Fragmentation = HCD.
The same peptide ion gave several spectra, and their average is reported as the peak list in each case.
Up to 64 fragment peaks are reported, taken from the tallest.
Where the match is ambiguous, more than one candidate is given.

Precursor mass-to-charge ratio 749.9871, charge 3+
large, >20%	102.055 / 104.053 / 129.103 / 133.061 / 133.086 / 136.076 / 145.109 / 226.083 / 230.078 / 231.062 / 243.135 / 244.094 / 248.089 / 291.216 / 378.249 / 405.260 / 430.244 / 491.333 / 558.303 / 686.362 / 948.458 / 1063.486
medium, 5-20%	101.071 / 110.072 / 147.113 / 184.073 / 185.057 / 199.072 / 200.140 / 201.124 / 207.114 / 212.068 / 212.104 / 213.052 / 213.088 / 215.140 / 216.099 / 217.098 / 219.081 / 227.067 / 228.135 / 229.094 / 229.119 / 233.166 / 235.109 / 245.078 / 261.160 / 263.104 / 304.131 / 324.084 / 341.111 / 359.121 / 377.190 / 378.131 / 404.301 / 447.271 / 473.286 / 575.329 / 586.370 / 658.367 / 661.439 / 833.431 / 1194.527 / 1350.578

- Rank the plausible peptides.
  1. (itraq4)-LGDQQFDDMSSFLENEDN, probability 99%

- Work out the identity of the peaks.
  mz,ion
101.07,immonium Q
102.06,immonium E
104.05,immonium M
133.06,y1
145.11,cleaved tag
230.08,y2-H2O
231.06,y2-NH3
248.09,y2
359.12,y3-H2O
378.13,int(FDD)
430.24,b3
558.30,b4
658.37,a5
686.36,b5
833.43,b6
948.46,b7
1063.49,b8
1194.53,b9
1350.58,b11-H2O

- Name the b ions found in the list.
  b3, b4, b5, b6, b7, b8 and b9.

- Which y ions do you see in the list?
  y1 and y2.